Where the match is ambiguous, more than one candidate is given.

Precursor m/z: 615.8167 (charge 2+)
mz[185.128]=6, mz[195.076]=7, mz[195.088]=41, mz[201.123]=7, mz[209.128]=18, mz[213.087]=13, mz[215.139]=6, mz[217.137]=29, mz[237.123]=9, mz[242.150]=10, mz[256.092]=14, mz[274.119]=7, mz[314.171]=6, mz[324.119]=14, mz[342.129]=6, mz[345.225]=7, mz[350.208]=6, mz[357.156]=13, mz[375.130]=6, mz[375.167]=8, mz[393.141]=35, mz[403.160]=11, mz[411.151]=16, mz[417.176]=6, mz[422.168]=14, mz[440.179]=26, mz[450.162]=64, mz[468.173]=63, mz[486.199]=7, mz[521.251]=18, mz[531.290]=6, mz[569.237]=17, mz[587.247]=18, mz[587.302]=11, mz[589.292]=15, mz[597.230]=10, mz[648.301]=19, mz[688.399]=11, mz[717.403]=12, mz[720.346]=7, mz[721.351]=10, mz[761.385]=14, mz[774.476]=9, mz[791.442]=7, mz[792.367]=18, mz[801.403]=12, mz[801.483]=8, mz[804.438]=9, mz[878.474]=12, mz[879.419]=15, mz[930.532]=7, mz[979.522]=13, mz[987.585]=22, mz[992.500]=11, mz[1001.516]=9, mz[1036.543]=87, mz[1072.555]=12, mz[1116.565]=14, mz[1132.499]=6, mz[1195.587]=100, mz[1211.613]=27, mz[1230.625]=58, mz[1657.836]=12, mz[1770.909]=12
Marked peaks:
  531.290 y4
  791.442 y6
  878.474 y7
  979.522 y8
  1036.543 y9
  587.302 y10++
  195.088 b2
  1230.625 precursor
Ranking:
1. GHGTSFLLQDR	0.99
Modifications: none | Elemental formula: C53H83N17O17 | Precursor mass error: +2.9 ppm | Precursor neutral mass: 1229.619 Da | Termini: one end was not made by the enzyme | Stretches of unproven order: F6-L7, L8-R11

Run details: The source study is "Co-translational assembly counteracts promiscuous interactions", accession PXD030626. This one is from Saccharomyces cerevisiae. Recorded for this sample: material: affinity pull-down eluate. Digested with trypsin. Instrument = Orbitrap Fusion Lumos. These are deconvoluted peaks, so an ion of higher charge, the precursor included, can appear at its 1+ m/z.